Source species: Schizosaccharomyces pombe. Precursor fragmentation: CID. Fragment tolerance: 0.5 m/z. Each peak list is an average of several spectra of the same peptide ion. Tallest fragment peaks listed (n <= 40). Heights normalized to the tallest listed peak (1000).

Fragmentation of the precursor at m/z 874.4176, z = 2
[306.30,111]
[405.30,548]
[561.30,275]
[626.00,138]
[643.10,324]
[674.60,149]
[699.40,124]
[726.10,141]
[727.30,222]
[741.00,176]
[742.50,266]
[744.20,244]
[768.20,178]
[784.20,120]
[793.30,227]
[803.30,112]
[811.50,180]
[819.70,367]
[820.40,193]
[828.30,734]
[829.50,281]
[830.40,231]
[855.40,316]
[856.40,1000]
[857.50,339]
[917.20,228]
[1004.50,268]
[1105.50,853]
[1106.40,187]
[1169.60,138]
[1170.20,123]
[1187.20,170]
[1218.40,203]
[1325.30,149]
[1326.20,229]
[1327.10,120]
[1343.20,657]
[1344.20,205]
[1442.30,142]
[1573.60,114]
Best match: DQDGNITSNELGVVMR
Assignment confidence: 0.99
Could also be: nothing close
Mods: none; Chemical formula: C70H118N22O28S; Monoisotopic mass: 1746.8207 Da; Intensity explained: 40%; Backbone bonds with an ion: 8 of 15; Protein: Calmodulin (cam1, P05933); Protein positions: 24-39; Protein's organism: Schizosaccharomyces pombe; Residues whose order the peaks leave open: D1-N5, S8-N9, E10-L11, G12-V13
Assignments: 306.30 y2; 405.30 y3; 561.30 y5; 626.00 b6-17; 643.10 b6; 726.10 b7-18; 727.30 b7-17; 744.20 b7; 803.30 y7; 917.20 y8 or a9; 1004.50 y9; 1105.50 y10; 1106.40 y10+i; 1169.60 b11-18; 1187.20 b11; 1218.40 y11; 1573.60 b15